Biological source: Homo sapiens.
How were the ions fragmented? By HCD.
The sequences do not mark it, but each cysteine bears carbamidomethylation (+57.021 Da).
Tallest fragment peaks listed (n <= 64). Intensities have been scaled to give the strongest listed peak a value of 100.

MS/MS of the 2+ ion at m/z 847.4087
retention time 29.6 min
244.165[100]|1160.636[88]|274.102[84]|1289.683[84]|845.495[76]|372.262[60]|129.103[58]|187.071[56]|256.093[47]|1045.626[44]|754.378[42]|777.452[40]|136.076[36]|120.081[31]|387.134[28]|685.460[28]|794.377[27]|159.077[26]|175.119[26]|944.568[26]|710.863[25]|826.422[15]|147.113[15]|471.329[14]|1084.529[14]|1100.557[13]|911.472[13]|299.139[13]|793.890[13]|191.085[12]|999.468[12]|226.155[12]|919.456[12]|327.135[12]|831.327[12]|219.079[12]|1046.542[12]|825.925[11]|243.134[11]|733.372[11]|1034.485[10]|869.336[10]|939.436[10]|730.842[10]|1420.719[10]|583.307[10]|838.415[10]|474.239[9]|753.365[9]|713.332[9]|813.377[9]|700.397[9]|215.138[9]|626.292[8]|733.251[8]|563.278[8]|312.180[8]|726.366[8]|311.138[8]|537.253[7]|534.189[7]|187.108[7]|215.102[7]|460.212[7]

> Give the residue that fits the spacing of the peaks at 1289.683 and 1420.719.
Peak-to-peak difference 131.036; matches methionine (M), residue mass 131.040.

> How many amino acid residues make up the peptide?
Length: 15 residues.

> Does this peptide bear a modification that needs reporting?
Nope.

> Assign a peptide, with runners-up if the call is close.
DASMEDTVCTIVKPK (99%)

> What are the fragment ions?
ion	m/z
y2	244.17
y10	1160.64
b3	274.10
y11	1289.68
y7	845.50
y3	372.26
y1-H2O	129.10
b2	187.07
b3-H2O	256.09
y13++	754.38
b4-H2O	387.13
y6	685.46
a2	159.08
y8	944.57
y12++	710.86
y1	147.11
y4	471.33
internal SM-CO	191.09
y2-H2O	226.16
b8-H2O	831.33
internal SM	219.08
y12	1420.72
p-H2O++	838.42
internal VCTI	474.24
internal TI	215.14
b5	534.19

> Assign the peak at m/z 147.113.
You are looking at y1 at m/z 147.113, which corresponds to the last residue (K), charge 1+.

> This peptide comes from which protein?
Phosphatidate phosphatase LPIN2 (LPIN2, Q92539), residues 314 to 328.

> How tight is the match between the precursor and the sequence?
Calculated m/z: 847.4104; error: -2.0 ppm.

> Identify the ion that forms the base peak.
mz=244.165; ion=y2; description=the last 2 residues (PK), charge 1+